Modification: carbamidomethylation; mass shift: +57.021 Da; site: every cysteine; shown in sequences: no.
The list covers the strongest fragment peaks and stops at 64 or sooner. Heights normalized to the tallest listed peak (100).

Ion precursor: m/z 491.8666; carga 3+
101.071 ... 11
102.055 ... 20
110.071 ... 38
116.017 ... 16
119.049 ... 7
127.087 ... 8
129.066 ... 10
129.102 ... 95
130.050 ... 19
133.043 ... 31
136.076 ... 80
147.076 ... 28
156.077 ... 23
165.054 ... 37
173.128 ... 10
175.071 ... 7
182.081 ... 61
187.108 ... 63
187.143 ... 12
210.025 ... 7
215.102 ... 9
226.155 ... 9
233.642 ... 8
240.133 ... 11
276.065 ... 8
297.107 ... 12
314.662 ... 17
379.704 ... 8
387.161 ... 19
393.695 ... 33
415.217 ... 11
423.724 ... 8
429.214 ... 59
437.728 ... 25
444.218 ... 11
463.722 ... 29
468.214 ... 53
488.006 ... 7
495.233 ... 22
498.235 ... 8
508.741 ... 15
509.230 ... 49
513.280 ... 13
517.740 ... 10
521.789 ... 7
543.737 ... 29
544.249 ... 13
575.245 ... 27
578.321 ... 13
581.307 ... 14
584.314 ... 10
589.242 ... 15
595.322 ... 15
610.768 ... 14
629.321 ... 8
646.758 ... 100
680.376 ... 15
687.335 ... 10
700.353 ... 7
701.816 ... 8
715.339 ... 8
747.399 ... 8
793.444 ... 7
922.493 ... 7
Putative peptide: RERADSAACCDY
Estimated confidence: confident
Mods: only the fixed ones | Precursor error: +0.5 ppm | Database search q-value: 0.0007 | Taxon: Homo sapiens | Measured neutral mass: 1472.578 Da
What each peak is:
102.06 → imm E
133.04 → imm C(cam)
136.08 → imm Y
182.08 → y1
297.11 → y2
314.66 → b5^2
393.70 → b7^2
429.21 → b8^2
509.23 → b9^2
589.24 → b10^2
646.76 → b11^2
715.34 → b6

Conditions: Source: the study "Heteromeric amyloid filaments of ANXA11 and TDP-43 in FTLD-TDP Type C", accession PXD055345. organism=Homo sapiens. Conditions of this sample: material: prefrontal cortex, sarkosyl-insoluble filament extract; clinical group: FTLD-TDP type C; extract: sarkosyl-insoluble, chymotrypsin digest; fraction: 1. The protein sample was treated with chymotrypsin for digestion. The spectra come from Q Exactive Plus, and fragmentation was by HCD.